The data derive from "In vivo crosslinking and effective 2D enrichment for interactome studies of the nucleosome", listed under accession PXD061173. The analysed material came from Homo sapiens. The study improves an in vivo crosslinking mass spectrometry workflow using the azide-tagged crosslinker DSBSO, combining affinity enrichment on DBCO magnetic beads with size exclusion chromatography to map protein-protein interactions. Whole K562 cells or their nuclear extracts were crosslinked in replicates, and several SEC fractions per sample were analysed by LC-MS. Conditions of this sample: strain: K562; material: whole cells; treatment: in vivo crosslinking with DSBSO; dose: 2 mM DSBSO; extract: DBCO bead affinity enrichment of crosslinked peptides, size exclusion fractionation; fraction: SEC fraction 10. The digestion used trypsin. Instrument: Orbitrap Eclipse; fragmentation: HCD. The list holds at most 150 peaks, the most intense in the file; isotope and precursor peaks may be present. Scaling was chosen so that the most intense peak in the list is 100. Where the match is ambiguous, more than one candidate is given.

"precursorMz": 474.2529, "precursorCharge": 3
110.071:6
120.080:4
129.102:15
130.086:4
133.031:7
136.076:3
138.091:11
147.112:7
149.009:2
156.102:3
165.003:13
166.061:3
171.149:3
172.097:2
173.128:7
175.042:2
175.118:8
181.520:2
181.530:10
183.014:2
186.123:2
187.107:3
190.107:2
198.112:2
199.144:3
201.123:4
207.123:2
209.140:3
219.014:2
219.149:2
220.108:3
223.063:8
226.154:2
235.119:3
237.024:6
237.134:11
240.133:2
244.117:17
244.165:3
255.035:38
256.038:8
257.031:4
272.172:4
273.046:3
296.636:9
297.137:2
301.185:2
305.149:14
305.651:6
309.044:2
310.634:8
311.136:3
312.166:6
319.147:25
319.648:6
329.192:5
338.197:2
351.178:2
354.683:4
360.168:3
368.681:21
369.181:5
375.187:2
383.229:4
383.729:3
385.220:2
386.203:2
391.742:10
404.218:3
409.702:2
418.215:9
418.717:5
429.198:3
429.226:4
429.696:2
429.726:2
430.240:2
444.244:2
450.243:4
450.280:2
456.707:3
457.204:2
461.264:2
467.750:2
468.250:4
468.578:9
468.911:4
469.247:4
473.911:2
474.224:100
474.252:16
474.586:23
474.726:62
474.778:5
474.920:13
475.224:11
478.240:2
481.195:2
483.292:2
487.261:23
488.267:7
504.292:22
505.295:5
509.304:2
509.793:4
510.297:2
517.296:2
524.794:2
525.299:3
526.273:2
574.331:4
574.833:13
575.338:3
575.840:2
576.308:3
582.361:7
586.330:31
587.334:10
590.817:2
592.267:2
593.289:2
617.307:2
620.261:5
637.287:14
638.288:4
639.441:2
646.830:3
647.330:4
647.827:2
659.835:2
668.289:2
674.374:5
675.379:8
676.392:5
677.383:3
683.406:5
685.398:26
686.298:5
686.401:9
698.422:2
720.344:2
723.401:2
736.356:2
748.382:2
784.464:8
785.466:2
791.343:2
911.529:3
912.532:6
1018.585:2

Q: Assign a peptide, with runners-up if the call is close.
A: KNC(cam)PHVVVGTPGR
Est. probability: 0.99

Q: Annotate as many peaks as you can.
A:
  175.12 y1
  329.19 y3
  430.24 y4
  487.26 y5
  586.33 y6
  685.40 y7
  784.46 y8
  461.26 y9++
  1018.59 y10
  509.79 y10++
  646.83 y12++
  637.29 b5
  319.15 b5++
  736.36 b6
  368.68 b6++
  418.22 b7++
  467.75 b8++
  312.17 y3-NH3
  620.26 b5-NH3
  310.63 b5-NH3++
  360.17 b6-NH3++
  409.70 b7-NH3++
  468.25 precursor-H2O+++
  468.58 precursor-NH3+++
  474.25 precursor+++
  110.07 imm H
  311.14 b5-NH3++ isotope
  319.65 b5++ isotope
  369.18 b6++ isotope
  418.72 b7++ isotope
  468.91 precursor-NH3+++ isotope
  469.25 precursor-NH3+++ 2nd isotope
  474.59 precursor+++ isotope
  474.92 precursor+++ 2nd isotope
  488.27 y5 isotope
  510.30 y10++ isotope
  587.33 y6 isotope
  638.29 b5 isotope
  647.33 y12++ isotope
  647.83 y12++ 2nd isotope
  686.40 y7 isotope
  785.47 y8 isotope